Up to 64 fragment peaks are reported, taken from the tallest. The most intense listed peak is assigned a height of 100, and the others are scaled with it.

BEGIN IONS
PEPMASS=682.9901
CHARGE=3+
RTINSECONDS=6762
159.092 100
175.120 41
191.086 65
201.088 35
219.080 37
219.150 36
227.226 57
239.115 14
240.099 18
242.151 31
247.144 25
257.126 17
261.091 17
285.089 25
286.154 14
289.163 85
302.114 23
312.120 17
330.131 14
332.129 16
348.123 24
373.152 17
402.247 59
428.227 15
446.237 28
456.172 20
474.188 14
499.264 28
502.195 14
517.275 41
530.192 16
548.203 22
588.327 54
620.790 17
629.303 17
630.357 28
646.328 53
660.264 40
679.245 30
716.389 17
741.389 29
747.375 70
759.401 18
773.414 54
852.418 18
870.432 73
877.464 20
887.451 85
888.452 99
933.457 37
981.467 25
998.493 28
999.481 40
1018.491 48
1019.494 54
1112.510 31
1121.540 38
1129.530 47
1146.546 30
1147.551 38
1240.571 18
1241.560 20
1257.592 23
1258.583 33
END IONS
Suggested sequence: WDAESAIQQMNGQWLGGR
Match confidence: secure
Lower-ranked matches: n/a
Modified residues: none; Chemical formula: C88H131N27O28S; Calculated monoisotopic mass: 2045.9378 Da; Precursor error: +5.2 ppm; Explained intensity: 41%; Backbone bonds with an ion: 13 of 17; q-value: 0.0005; Organism: Danio rerio; Neutral mass: 2045.948 Da; Stretches of unproven order: W1-D2, S5-A6, I7-Q8
Peak identities: 159.092: immonium W, 175.120: y1, 286.154: y5-17(2+), 289.163: y3, 302.114: b2, 373.152: b3, 402.247: y4, 502.195: b4, 588.327: y5, 660.264: b6, 716.389: y6, 773.414: y7, 870.432: y8-17, 887.451: y8, 1018.491: y9, 1019.494: y9 isotope, 1129.530: y10-17, 1146.546: y10, 1147.551: y10 isotope, 1257.592: y11-17

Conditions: The sample was prepared from Danio rerio. Proteolysis: trypsin. Fragmentation used: HCD.